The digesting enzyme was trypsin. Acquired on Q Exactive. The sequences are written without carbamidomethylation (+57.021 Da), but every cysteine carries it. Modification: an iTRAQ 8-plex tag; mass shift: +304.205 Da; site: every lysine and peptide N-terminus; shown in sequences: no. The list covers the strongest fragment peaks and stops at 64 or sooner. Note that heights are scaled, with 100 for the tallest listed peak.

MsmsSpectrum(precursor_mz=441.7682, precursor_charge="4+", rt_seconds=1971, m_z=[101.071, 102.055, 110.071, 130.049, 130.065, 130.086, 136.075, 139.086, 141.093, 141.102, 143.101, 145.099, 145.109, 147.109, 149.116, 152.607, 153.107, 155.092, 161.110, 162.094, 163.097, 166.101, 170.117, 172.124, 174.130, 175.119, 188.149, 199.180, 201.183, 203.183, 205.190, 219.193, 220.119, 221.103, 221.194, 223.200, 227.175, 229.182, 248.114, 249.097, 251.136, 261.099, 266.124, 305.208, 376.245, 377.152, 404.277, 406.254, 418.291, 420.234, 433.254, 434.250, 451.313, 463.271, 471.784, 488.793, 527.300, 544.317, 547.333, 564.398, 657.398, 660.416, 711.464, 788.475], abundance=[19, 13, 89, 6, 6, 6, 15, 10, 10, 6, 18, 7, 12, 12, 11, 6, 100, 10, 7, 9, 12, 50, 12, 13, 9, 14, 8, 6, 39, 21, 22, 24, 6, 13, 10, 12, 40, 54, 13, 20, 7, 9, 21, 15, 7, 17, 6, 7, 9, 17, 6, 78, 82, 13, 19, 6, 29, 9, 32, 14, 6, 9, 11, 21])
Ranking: {"ELLQHQFLK": 0.99}
Modifications: only the fixed ones
Formula: C68[13C]14H134N20[15N]2O20
Calculated mass: 1763.0555 Da
Precursor error: -6.7 ppm
Explained intensity: 36%
Bond coverage: 8 of 8
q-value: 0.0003
Residues the ladder does not order: none
Peaks accounted for: y1 = 451.313 | y2 = 564.398 | y3 = 711.464 | y5++ = 488.793 | b1 = 434.250 | b2 = 547.333 | b3 = 660.416 | b4 = 788.475 | b5++ = 463.271 | b6++ = 527.300 | y8-NH3++ = 657.398 | a1 = 406.254 | immonium Q = 101.071 | immonium E = 102.055 | immonium H = 110.071 | cleaved tag = 305.208